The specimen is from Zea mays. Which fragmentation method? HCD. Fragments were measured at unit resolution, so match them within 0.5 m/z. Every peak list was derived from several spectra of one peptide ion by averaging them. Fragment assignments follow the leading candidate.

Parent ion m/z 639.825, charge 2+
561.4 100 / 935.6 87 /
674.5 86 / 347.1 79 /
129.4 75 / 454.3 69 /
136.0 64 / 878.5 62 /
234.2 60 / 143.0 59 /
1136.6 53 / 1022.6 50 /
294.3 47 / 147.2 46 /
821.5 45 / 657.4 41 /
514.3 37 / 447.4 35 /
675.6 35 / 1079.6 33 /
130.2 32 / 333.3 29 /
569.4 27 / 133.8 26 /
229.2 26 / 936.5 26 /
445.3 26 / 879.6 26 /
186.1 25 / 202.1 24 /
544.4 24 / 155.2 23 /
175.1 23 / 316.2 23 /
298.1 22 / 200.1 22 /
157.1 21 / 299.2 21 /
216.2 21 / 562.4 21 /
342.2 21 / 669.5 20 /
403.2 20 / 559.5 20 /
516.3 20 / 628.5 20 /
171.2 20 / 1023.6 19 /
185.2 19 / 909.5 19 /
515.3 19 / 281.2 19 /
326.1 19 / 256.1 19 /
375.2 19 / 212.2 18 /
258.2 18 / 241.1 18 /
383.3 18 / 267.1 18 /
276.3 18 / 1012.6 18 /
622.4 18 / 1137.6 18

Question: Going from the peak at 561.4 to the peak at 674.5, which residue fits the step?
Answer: They sit 113.1 apart, and that matches leucine or isoleucine (L/I) (residue mass 113.1).

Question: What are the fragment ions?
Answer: 147.2 is y1; 234.2 is y2; 333.3 is y3; 447.4 is y4; 561.4 is y5; 674.5 is y6; 821.5 is y7; 878.5 is y8; 935.6 is y9; 1022.6 is y10; 1079.6 is y11; 1136.6 is y12; 143.0 is b2; 200.1 is b3; 216.2 is y2-H2O; 544.4 is y5-NH3; 657.4 is y6-NH3; 326.1 is b5-H2O; 383.3 is b6-H2O; 229.2 is a4; 316.2 is a5 or y3-NH3; 562.4 is y5 isotope; 675.6 is y6 isotope; 879.6 is y8 isotope; 936.5 is y9 isotope; 1023.6 is y10 isotope; 1137.6 is y12 isotope

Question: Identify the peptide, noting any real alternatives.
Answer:
1. AAGGSGGFINNVSK (prob. 99%)

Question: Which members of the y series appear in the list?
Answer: y1, y2, y3, y4, y5, y6, y7, y8, y9, y10, y11 and y12.

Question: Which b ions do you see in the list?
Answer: b2 and b3.

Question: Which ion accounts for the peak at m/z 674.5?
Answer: The annotation at m/z 674.5 is y6, which stands for the last 6 residues (INNVSK), charge 1+.